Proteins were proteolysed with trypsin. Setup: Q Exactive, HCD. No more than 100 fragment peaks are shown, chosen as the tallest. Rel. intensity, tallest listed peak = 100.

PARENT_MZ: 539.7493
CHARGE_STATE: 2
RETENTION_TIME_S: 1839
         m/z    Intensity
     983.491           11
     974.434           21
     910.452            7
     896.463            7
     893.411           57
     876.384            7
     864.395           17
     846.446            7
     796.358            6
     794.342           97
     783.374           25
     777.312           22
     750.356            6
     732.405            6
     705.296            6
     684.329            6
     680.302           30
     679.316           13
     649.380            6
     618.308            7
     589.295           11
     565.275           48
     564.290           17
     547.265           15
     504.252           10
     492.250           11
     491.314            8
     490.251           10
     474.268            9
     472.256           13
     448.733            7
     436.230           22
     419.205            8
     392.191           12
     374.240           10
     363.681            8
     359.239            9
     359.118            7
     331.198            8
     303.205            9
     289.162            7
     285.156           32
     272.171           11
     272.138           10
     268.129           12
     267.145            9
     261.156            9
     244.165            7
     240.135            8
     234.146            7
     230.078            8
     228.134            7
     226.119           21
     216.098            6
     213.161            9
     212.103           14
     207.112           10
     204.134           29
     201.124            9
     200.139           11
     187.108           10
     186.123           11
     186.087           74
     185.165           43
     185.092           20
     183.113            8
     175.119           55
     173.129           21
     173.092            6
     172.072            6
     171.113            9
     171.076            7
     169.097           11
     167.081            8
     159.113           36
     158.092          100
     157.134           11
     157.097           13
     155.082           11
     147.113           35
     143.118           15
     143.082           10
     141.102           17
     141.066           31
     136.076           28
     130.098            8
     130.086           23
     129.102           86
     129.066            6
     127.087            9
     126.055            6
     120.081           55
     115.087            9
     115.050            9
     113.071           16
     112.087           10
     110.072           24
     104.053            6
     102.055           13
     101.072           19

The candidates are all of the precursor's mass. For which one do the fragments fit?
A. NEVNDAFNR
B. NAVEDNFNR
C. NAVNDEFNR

C. Matched b and y fragment ions: 3 for A, 7 for B and 9 for C.

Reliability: 0.99
What each peak is:
102.06  immonium E
112.09  immonium R-NH3
120.08  immonium F
158.09  a2
175.12  y1
186.09  b2
267.15  b3-H2O
268.13  b3-NH3
272.14  y2-NH3
285.16  b3
289.16  y2
359.12  internal-NDE
419.21  y3-NH3
436.23  y3
547.27  y4-H2O
565.28  y4
680.30  y5
777.31  y6-NH3
794.34  y6
876.38  y7-NH3
893.41  y7